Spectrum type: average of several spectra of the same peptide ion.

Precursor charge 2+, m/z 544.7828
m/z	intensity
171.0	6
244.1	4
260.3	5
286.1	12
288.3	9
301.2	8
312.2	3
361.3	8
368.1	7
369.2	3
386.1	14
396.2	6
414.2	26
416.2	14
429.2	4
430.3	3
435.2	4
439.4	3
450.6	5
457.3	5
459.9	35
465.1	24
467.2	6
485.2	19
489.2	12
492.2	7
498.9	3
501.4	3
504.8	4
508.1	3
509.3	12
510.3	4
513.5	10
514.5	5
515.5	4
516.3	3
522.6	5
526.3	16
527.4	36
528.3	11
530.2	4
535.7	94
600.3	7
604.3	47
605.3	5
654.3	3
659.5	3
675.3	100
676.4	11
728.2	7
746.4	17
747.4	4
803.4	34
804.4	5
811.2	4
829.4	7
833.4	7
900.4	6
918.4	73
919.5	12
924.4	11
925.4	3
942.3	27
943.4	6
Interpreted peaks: y2 (260.3), y3 (361.3), y4 (489.2), y5 (604.3), y6 (675.3), y7 (746.4), y8 (803.4), y9 (918.4), y9^2 (459.9), b2 (171.0), b3 (286.1), b5 (414.2), b6 (485.2), b7 (600.3), b8 (728.2), b9 (829.4), b10 (942.3), y9-H2O (900.4), b5-H2O (396.2), b6-H2O (467.2), b10-H2O (924.4), p-H2O^2 (535.7), y5 iso1 (605.3), y6 iso1 (676.4), y7 iso1 (747.4), y8 iso1 (804.4), y9 iso1 (919.5), b10 iso1 (943.4)
Call: GIDGAADQTIK [high, 99%]
Modified residues: none
Chemical formula: C45H77N13O18
Monoisotopic mass: 1087.5510 Da
Bonds covered: 9 of 10
From protein: Dihydrolipoyl dehydrogenase, mitochondrial (dld1, O00087)
Position in protein: 169-179

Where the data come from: Material from Schizosaccharomyces pombe was analysed. The experiment used CID for fragmentation. Fragment masses are of low resolution, good to about 0.5 m/z.